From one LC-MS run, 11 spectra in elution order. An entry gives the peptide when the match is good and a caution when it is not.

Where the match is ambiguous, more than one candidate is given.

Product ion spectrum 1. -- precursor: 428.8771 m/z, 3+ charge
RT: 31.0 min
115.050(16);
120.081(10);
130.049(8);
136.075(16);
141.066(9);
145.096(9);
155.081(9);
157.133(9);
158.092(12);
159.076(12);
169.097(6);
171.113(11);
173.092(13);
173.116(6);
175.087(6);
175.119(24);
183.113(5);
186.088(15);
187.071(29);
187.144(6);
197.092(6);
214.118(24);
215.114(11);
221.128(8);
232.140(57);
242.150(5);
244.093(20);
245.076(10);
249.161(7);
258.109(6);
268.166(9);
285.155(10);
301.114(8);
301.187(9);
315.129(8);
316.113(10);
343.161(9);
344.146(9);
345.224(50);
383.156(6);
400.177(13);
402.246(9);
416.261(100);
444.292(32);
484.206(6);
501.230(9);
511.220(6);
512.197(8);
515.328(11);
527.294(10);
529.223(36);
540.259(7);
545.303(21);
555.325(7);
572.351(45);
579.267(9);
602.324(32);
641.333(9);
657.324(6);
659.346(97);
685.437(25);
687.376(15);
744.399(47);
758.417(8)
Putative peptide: unknown

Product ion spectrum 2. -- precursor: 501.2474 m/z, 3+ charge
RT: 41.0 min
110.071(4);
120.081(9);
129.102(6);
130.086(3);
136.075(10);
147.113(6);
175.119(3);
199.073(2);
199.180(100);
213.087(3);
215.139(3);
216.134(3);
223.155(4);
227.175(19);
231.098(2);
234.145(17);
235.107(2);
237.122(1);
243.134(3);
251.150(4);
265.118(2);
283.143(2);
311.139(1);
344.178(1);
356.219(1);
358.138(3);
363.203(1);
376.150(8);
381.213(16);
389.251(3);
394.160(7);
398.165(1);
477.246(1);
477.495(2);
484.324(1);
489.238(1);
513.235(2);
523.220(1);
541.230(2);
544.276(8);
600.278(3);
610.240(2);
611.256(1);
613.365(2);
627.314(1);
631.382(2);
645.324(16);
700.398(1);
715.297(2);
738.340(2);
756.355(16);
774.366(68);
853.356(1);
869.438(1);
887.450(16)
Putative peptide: HIFSDDSS(-h2o)ELTIR, probability 25%; alternatively HIFSDDS(-h2o)SELTIR, probability 5%
Assignments (first sequence): 175.119 [y_1], 389.251 [y_3], 631.382 [y_5], 700.398 [y_6], 251.150 [b_2], 600.278 [b_5], 715.297 [b_6], 484.324 [y_4-H2O], 613.365 [y_5-H2O], 853.356 [b_8-H2O], 223.155 [a_2], 110.071 [immonium H], 120.081 [immonium F]

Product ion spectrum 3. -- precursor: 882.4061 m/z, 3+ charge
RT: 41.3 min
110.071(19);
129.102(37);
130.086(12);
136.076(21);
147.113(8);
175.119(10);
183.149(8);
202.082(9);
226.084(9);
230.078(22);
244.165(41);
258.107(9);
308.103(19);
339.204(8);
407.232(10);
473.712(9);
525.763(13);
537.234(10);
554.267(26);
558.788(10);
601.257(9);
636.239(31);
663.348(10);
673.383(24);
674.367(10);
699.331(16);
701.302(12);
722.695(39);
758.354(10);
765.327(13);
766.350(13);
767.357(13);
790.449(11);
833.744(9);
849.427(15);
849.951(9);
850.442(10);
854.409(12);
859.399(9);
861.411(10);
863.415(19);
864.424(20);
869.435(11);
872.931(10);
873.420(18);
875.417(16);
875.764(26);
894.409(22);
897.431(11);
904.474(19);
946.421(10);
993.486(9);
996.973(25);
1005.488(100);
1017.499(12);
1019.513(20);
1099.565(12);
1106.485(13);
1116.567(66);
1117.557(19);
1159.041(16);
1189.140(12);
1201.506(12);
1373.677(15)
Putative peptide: NDVC(triox)RPGRYYEQPDNGVLNYPK, probability 85%
Molecular formula: C113H169N33O39S | Bond coverage: 13 of 21 | Stretches of unproven order: N1-D2, C4-R5, P6-R8, G16-N19
Assignments: 147.113 [y_1], 244.165 [y_2], 407.232 [y_3], 790.449 [y_7], 904.474 [y_8], 1019.513 [y_9], 1116.567 [y_10], 558.788 [y_10²⁺], 1373.677 [y_12], 1005.488 [y_17²⁺], 1159.041 [y_19²⁺], 230.078 [b_2], 636.239 [b_5], 946.421 [b_8], 473.712 [b_8²⁺], 701.302 [b_11²⁺], 765.327 [b_12²⁺], 1201.506 [b_20²⁺], 129.102 [y_1-H2O], 130.086 [y_1-NH3], 996.973 [y_17-NH3²⁺], 202.082 [a_2], 258.107 [int. EQ], 308.103 [int. C(triox)R], 766.350 [int. PGRYYE], 136.076 [immonium Y]

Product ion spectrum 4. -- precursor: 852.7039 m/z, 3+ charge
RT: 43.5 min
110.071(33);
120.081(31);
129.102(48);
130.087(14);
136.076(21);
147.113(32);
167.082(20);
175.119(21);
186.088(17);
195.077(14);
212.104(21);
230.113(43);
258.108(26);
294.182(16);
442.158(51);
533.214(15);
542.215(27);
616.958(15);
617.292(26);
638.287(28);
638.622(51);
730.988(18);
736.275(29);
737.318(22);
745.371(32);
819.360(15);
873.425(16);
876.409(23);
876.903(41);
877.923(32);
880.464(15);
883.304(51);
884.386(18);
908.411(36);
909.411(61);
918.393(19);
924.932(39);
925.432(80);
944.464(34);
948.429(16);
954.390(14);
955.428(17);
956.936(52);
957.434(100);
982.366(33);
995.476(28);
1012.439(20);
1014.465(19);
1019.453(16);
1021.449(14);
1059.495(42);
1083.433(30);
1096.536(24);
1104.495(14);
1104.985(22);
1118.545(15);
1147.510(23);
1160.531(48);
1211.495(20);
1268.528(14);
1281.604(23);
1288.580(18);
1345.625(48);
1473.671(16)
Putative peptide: MRDMGEM(diox)VTQGQTDAQYM(ox)FLR, probability 50%; alternatively M(diox)RDMGEMVTQGQTDAQYM(ox)FLR, probability 20%; alternatively MRDM(diox)GEMVTQGQTDAQYM(ox)FLR, probability 15%
Assignments (first sequence): 175.119 [y_1], 745.371 [y_5], 873.425 [y_6], 944.464 [y_7], 1059.495 [y_8], 1160.531 [y_9], 1288.580 [y_10], 1345.625 [y_11], 1473.671 [y_12], 883.304 [b_7], 442.158 [b_7²⁺], 982.366 [b_8], 1083.433 [b_9], 542.215 [b_9²⁺], 1211.495 [b_10], 1268.528 [b_11], 880.464 [y_7-CH4SO], 1096.536 [y_9-CH4SO], 533.214 [b_9-H2O²⁺], 120.081 [immonium F], 136.076 [immonium Y]

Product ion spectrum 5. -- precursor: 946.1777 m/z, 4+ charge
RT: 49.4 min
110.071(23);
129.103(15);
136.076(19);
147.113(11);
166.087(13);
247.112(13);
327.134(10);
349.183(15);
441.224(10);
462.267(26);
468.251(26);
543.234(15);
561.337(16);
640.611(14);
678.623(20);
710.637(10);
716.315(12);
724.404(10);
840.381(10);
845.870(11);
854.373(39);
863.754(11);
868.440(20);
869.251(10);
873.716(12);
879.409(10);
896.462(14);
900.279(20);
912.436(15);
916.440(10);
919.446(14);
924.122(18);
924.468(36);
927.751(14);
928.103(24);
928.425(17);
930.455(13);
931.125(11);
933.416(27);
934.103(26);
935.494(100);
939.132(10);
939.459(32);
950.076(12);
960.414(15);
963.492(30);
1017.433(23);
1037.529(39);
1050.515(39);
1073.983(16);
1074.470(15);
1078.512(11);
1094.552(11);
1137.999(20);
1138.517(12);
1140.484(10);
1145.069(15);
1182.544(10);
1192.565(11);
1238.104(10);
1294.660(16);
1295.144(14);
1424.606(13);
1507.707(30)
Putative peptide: HGGYQPS(fo)DEHKTDLNPDNLQGGDDLDPNYVLSSR, probability 25%; alternatively HGGYQPSDEHKT(fo)DLNPDNLQGGDDLDPNYVLSSR, probability 10%
Assignments (first sequence): 349.183 [y_3], 462.267 [y_4], 561.337 [y_5], 724.404 [y_6], 935.494 [y_8], 468.251 [y_8²⁺], 1050.515 [y_9], 1507.707 [y_14], 543.234 [b_5], 854.373 [b_15²⁺], 960.414 [b_17²⁺], 640.611 [b_17³⁺], 1017.433 [b_18²⁺], 678.623 [b_18³⁺], 1073.983 [b_19²⁺], 716.315 [b_19³⁺], 1137.999 [b_20²⁺], 873.716 [b_24³⁺], 1074.470 [b_29³⁺], 166.087 [y_3-H2O²⁺], 845.870 [b_15-NH3²⁺], 110.071 [immonium H], 136.076 [immonium Y]

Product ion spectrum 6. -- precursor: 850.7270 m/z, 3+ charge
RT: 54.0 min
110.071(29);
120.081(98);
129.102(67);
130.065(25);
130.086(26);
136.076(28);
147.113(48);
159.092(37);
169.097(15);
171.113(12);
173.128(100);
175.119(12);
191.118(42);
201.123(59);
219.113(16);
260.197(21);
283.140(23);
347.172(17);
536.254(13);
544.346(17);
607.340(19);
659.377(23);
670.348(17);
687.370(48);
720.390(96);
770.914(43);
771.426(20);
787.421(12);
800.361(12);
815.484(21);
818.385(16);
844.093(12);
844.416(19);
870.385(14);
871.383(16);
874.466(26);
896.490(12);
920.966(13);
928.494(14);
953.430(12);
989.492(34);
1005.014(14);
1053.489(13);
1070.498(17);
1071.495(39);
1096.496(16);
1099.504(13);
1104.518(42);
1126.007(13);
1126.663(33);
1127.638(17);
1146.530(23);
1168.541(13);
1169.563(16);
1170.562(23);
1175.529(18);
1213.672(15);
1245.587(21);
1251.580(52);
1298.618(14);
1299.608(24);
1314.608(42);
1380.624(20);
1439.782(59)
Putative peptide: SIVNN(deam)GHSFNVEFDDSQDNAVLK, probability 65%; alternatively SIVNNGHSFN(deam)VEFDDSQDNAVLK, probability 15%; alternatively SIVN(deam)NGHSFNVEFDDSQDNAVLK, probability 15%
Assignments (first sequence): 147.113 [y_1], 260.197 [y_2], 544.346 [y_5], 659.377 [y_6], 787.421 [y_7], 874.466 [y_8], 989.492 [y_9], 1104.518 [y_10], 1251.580 [y_11], 1380.624 [y_12], 1126.007 [y_20²⁺], 1175.529 [y_21²⁺], 201.123 [b_2], 1071.495 [b_10], 536.254 [b_10²⁺], 1170.562 [b_11], 1299.608 [b_12], 129.102 [y_1-H2O], 130.086 [y_1-NH3], 1053.489 [b_10-H2O], 173.128 [a_2], 171.113 [int. AV], 110.071 [immonium H], 120.081 [immonium F]

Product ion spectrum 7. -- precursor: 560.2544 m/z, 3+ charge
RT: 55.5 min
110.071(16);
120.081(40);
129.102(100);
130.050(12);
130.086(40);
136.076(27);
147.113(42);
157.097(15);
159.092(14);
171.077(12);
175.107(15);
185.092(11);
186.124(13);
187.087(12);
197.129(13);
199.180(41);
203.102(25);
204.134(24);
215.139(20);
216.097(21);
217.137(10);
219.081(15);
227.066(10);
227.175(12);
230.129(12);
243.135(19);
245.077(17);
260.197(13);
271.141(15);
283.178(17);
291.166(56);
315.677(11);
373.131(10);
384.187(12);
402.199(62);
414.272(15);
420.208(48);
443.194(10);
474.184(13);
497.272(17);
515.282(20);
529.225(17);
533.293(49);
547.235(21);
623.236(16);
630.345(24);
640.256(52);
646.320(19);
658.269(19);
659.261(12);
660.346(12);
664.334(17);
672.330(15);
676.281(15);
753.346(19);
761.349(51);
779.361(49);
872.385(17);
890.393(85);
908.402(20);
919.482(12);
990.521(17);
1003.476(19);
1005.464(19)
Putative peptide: unidentified

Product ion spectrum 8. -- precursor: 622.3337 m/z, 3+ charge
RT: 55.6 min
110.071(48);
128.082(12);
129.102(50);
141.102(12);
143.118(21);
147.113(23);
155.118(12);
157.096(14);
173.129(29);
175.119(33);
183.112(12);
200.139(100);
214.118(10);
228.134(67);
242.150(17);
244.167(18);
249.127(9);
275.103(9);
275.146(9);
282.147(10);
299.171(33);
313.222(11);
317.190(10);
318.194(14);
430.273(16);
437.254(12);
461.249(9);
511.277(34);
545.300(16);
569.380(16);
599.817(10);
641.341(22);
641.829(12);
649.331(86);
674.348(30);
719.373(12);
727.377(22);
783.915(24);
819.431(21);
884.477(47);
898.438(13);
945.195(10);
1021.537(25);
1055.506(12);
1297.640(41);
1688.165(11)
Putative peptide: NLALGVP(ox)YHGEEPLALR, probability 75%
Assignments: 175.119 [y_1], 569.380 [y_5], 884.477 [y_8], 1021.537 [y_9], 511.277 [y_9²⁺], 1297.640 [y_11], 649.331 [y_11²⁺], 727.377 [y_13²⁺], 783.915 [y_14²⁺], 819.431 [y_15²⁺], 228.134 [b_2], 299.171 [b_3], 282.147 [b_3-NH3], 200.139 [a_2], 129.102 [int. GV-CO], 157.096 [int. GV], 242.150 [int. ALG], 110.071 [immonium H]

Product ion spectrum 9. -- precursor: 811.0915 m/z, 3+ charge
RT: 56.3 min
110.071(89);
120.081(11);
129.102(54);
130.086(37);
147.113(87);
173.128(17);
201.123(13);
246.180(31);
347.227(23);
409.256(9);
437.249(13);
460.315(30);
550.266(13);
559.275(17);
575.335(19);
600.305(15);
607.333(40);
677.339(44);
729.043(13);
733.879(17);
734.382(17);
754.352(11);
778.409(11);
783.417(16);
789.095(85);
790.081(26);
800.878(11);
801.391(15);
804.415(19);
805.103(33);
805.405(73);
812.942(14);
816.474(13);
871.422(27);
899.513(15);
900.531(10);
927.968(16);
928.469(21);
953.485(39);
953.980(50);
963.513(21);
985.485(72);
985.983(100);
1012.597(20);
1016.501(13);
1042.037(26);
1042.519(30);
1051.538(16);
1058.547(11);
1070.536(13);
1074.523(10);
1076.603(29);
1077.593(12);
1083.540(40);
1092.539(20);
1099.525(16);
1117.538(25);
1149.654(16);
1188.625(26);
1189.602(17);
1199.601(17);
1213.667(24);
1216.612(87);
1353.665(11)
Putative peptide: AWYREVPNTVHLM(ox)QLDITVK selected as M+2, probability 99%
Molecular formula: C110H173N29O31S | Bond coverage: 13 of 19 | Protein's organism: Mus musculus | Stretches of unproven order: A1-V6, P7-N8
Assignments: 147.113 [y_1], 246.180 [y_2], 347.227 [y_3], 460.315 [y_4], 575.335 [y_5], 816.474 [y_7], 963.513 [y_8], 1076.603 [y_9], 1213.667 [y_10], 607.333 [y_10²⁺], 812.942 [y_14²⁺], 805.405 [b_6], 1016.501 [b_8], 1117.538 [b_9], 559.275 [b_9²⁺], 1216.612 [b_10], 1353.665 [b_11], 677.339 [b_11²⁺], 733.879 [b_12²⁺], 871.422 [b_14²⁺], 927.968 [b_15²⁺], 985.485 [b_16²⁺], 1042.037 [b_17²⁺], 1092.539 [b_18²⁺], 129.102 [y_1-H2O], 130.086 [y_1-NH3], 899.513 [y_8-CH4SO], 1012.597 [y_9-CH4SO], 1149.654 [y_10-CH4SO], 1077.593 [y_18-H2O²⁺], 1099.525 [b_9-H2O], 550.266 [b_9-H2O²⁺], 1199.601 [b_10-NH3], 600.305 [b_10-NH3²⁺], 1083.540 [b_18-H2O²⁺], 789.095 [parent-CH4SO³⁺], 804.415 [parent-H2O³⁺], 173.128 [int. TV-CO], 201.123 [int. TV], 110.071 [immonium H], 734.382 [b_12²⁺+i], 928.469 [b_15²⁺+i], 985.983 [b_16²⁺+i]

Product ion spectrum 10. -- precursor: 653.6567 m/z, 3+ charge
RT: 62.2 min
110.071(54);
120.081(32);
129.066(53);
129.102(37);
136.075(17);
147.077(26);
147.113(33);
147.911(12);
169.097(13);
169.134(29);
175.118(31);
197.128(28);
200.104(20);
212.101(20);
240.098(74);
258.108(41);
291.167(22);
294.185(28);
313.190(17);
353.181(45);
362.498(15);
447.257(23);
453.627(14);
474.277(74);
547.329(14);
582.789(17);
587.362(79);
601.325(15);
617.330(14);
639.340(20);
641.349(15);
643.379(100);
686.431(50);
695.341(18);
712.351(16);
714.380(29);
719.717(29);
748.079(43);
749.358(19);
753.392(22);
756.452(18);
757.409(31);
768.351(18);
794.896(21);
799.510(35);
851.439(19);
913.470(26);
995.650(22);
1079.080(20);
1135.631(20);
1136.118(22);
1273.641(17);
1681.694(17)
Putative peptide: EQLAQAM(diox)FDHIPVGVGSK, probability 40%
Assignments: 147.113 [y_1], 291.167 [y_3], 447.257 [y_5], 643.379 [y_7], 695.341 [y_13²⁺], 794.896 [y_15²⁺], 851.439 [y_16²⁺], 258.108 [b_2], 129.102 [y_1-H2O], 313.190 [y_7-H2O²⁺], 240.098 [b_2-H2O], 353.181 [b_3-H2O], 110.071 [immonium H], 120.081 [immonium F]

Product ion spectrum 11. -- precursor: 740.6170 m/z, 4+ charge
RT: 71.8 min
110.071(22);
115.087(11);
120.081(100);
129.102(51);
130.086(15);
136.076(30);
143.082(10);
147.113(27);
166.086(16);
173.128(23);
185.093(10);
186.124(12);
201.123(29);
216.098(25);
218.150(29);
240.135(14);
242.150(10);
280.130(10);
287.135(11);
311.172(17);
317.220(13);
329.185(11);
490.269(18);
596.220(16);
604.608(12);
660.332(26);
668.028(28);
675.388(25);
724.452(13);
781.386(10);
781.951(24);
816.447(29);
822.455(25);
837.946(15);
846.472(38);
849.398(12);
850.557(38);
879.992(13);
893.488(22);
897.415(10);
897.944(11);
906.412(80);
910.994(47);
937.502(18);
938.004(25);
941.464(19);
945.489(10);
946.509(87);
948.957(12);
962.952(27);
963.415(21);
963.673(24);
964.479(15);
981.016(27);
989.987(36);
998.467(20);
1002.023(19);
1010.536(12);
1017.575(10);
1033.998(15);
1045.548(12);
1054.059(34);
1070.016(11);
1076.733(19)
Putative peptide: VC(triox)HAHPTLSEAFREANLAAAFGKPINF, probability 35%
Assignments: 166.086 [y_1], 280.130 [y_2], 490.269 [y_4], 675.388 [y_6], 822.455 [y_7], 893.488 [y_8], 596.220 [b_5], 849.398 [b_15²⁺], 906.412 [b_16²⁺], 604.608 [b_16³⁺], 962.952 [b_17²⁺], 998.467 [b_18²⁺], 1033.998 [b_19²⁺], 781.386 [b_22³⁺], 897.415 [b_16-H2O²⁺], 110.071 [immonium H], 120.081 [immonium F]

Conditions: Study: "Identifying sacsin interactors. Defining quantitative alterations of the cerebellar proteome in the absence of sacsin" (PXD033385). Species in the dataset: Homo sapiens and Mus musculus. Sample details: strain: C57BL/6; material: cerebellum; genotype: Sacs knockout; extract: whole tissue lysate (8 M urea); method: Orbitrap Exploris 480. The protein sample was treated with trypsin for digestion. Fragmentation = HCD.